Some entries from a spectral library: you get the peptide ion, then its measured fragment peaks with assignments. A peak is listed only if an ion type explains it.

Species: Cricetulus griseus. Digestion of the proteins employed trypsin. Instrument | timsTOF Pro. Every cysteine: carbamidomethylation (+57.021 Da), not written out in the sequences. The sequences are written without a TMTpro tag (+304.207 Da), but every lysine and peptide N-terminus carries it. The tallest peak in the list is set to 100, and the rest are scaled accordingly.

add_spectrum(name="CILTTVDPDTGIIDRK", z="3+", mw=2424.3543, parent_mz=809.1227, ms2=[(304.215,1,"y2^2+"),(451.317,2,"y1"),(465.245,3,"b1"),(550.332,1,"a2"),(578.325,4,"b2"),(691.405,4,"b3"),(792.460,2,"b4"),(818.503,2,"y4-NH3"),(893.505,2,"b5"),(1106.697,11,"y7"),(1107.603,9,"b7"),(1318.757,31,"y9"),(1848.039,3,"y14"),(2425.354,100,"p")])
Certainty: very strong

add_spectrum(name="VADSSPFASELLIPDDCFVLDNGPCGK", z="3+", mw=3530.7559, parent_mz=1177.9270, ms2=[(120.080,4,"imm. F"),(508.340,3,"y2"),(734.277,7,"int PDDCFV"),(764.407,38,"b5"),(765.424,7,"y4"),(822.443,5,"y5"),(936.486,12,"y6"),(1008.529,5,"b7"),(1051.516,8,"y7"),(1079.567,56,"b8"),(1148.584,22,"b9-H2O"),(1164.595,3,"y8"),(1166.606,25,"b9"),(1277.628,73,"b10-H2O"),(1295.628,49,"b10"),(1408.720,100,"b11"),(1410.722,9,"y10"),(1503.808,6,"b12-H2O"),(1880.829,9,"y14-NH3"),(1897.867,66,"y14"),(2010.958,7,"y15")])
Certainty: very strong

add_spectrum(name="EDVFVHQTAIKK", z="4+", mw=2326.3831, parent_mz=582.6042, ms2=[(110.072,100,"imm. H"),(120.080,81,"imm. F"),(434.259,5,"b1"),(451.321,5,"y1"),(549.282,39,"b2"),(620.353,6,"a3"),(648.351,40,"b3"),(767.428,5,"a4"),(795.417,27,"b4"),(894.490,8,"b5")])
Certainty: very strong